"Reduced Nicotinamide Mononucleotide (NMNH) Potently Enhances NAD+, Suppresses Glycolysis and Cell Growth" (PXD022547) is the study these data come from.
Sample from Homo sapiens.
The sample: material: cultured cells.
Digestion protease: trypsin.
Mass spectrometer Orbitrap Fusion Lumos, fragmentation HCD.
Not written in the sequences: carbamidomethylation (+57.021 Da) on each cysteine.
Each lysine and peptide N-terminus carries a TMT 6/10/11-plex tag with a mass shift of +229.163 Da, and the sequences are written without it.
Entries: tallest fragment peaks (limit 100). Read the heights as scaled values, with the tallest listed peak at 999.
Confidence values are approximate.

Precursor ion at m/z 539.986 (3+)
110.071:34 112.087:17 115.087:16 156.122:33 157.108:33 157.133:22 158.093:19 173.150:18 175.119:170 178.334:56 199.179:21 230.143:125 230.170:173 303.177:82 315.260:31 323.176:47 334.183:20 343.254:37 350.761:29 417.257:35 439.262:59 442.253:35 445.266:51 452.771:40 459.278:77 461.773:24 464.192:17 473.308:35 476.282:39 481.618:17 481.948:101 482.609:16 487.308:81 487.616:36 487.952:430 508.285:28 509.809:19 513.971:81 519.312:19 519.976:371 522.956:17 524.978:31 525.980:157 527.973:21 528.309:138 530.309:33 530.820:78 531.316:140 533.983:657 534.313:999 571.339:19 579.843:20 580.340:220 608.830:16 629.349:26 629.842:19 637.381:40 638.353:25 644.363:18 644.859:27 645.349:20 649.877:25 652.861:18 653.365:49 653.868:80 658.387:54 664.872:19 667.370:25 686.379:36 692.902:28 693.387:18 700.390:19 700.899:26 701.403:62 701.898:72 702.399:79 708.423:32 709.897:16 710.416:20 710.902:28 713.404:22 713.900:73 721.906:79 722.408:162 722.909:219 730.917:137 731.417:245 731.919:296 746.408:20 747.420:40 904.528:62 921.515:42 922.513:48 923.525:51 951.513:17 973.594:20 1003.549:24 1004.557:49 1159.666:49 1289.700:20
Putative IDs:
#1 IKGSEADRQR, 99%
Explained intensity: 46%; Cleavages seen: 6 of 9; Source protein: Methionine--tRNA ligase, cytoplasmic (MARS1, P56192); Residues: 728-737; Measured neutral mass: 1616.936 Da; Residues the ladder does not order: G3-E5, A6-D7
Assignments: 175.119 is y1, 303.177 is y2, 459.278 is y3, 230.143 is y3²⁺, 645.349 is y5, 323.176 is y5²⁺, 638.353 is y9²⁺, 343.254 is b1, 350.761 is b2²⁺, 973.594 is b5, 487.308 is b5²⁺, 1159.666 is b7, 580.340 is b7²⁺, 658.387 is b8²⁺, 722.408 is b9²⁺, 157.108 is y1-H2O, 158.093 is y1-NH3, 442.253 is y3-NH3, 629.349 is y9-H2O²⁺, 629.842 is y9-NH3²⁺, 571.339 is b7-H2O²⁺, 649.877 is b8-NH3²⁺, 713.404 is b9-H2O²⁺, 713.900 is b9-NH3²⁺, 315.260 is a1, 533.983 is precursor-H2O³⁺, 534.313 is precursor-NH3³⁺, 112.087 is imm(R-NH3), 230.170 is whole tag, 722.909 is b9²⁺+i